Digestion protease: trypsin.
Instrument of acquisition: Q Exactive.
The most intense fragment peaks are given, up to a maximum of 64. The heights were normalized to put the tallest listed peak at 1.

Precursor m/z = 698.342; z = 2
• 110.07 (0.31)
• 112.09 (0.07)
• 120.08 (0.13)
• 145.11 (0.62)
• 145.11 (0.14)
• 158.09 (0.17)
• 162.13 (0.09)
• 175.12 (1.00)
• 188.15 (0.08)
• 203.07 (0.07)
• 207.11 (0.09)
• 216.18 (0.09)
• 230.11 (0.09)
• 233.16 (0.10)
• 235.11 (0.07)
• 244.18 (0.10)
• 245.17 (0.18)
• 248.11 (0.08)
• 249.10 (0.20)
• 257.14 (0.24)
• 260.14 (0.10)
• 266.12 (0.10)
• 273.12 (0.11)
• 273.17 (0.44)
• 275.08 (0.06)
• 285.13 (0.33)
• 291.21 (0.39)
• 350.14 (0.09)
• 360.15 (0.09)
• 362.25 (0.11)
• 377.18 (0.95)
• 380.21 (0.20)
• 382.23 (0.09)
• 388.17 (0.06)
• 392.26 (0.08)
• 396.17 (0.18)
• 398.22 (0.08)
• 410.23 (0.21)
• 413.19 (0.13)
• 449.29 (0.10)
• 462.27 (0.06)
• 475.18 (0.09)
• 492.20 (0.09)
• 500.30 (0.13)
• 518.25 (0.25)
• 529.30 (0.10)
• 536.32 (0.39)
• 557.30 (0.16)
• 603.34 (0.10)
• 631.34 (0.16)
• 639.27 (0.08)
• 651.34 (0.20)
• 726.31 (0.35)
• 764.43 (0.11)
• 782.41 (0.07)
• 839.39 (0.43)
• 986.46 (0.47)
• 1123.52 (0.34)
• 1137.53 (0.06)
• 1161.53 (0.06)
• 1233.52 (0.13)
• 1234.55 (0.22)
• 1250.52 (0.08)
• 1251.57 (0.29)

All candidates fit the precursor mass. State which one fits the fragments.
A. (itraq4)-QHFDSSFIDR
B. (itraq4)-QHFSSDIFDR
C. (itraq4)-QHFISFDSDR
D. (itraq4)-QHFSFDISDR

Best fit: C
Matched fragment ions of the b and y series: 7 for A, 7 for B, 11 for C and 8 for D.

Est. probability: 0.99
Marked peaks:
110.07 → immonium H
112.09 → immonium R-NH3
120.08 → immonium F
145.11 → tag ion
158.09 → y1-NH3
175.12 → y1
203.07 → internal DS
207.11 → internal SF-CO
235.11 → internal SF
245.17 → a1
257.14 → internal HF-CO
273.12 → y2-NH3
273.17 → b1
285.13 → internal HF
350.14 → internal SFD
360.15 → y3-NH3
377.18 → y3
382.23 → a2
398.22 → internal HFI
410.23 → b2
475.18 → y4-NH3
492.20 → y4
529.30 → a3
557.30 → b3
639.27 → y5
726.31 → y6
839.39 → y7
986.46 → y8
1123.52 → y9